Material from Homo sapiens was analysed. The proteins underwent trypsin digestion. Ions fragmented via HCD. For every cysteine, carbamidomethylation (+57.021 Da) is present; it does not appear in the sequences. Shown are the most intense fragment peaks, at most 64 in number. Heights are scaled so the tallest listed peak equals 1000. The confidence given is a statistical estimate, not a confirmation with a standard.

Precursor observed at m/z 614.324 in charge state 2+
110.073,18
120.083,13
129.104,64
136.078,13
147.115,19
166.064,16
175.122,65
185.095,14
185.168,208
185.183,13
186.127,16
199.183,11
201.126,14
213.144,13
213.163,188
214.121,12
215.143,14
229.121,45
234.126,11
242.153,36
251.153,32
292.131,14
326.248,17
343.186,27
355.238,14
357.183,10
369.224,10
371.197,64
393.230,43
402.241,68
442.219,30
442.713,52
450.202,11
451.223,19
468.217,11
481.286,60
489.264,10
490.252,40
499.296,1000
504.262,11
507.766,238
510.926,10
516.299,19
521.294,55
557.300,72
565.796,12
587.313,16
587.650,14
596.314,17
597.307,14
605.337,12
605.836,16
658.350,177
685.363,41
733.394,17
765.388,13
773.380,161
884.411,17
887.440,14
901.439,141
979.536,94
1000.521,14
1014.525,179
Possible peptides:
1. LVLQDHQAFR as its M+1 isotope | 0.90
Elemental formula: C55H87N17O15; Calculated mass: 1225.6568 Da; Explained intensity: 47%; Bonds covered: 8 of 9; Measured neutral mass: 1226.633 Da (M+1 peak); Residues whose order the peaks leave open: A8-F9
Assignments:
m/z 110.07: immonium H
m/z 120.08: immonium F
m/z 175.12: y1
m/z 185.17: a2
m/z 213.16: b2
m/z 242.15: LQ internal
m/z 326.25: b3
m/z 357.18: LQD internal
m/z 393.23: y3
m/z 442.22: y7-H2O^2
m/z 442.71: y7-NH3^2
m/z 451.22: y7^2
m/z 504.26: y4-NH3
m/z 507.77: y8^2
m/z 521.29: y4
m/z 557.30: y9^2
m/z 658.35: y5
m/z 773.38: y6
m/z 884.41: y7-NH3
m/z 901.44: y7
m/z 1014.53: y8